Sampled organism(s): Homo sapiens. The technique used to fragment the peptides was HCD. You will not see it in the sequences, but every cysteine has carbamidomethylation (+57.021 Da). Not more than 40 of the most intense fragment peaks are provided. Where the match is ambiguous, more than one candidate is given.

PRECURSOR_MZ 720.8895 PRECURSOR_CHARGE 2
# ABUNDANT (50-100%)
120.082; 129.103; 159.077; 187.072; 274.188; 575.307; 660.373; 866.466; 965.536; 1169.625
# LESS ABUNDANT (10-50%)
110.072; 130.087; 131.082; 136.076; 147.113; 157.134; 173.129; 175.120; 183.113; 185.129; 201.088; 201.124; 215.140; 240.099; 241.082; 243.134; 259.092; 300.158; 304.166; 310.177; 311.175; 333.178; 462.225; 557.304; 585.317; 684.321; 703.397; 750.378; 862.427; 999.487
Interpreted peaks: 147.113 y1 +K | 333.178 y3 +GE | 462.225 y4 +E | 575.307 y5 +L | 703.397 y6 +K | 965.536 y8 +VY | 1169.625 y10 +GF | 585.317 y10++ | 159.077 b2 +SA | 129.103 y1-H2O | 130.087 y1-NH3 | 311.175 b4-H2O | 557.304 b6-H2O | 131.082 a2 | 157.134 internal-AL-CO | 185.129 internal-AL | 187.072 internal-EG | 215.140 internal-LE-CO | 243.134 internal-LE | 300.158 internal-LEG | 304.166 internal-GFV | 120.082 imm(F) | 136.076 imm(Y)
Shortlist:
1. SALGFVYKLEGEK (0.99)
Modifications: none
Molecular formula: C67H105N15O20
Calculated mass: 1439.7660 Da
Error: -1.1 ppm
Intensity explained: 61%
Neutral mass: 1439.764 Da
Order not shown by the fragments: S1-A2, G4-F5, V6-Y7, G11-E12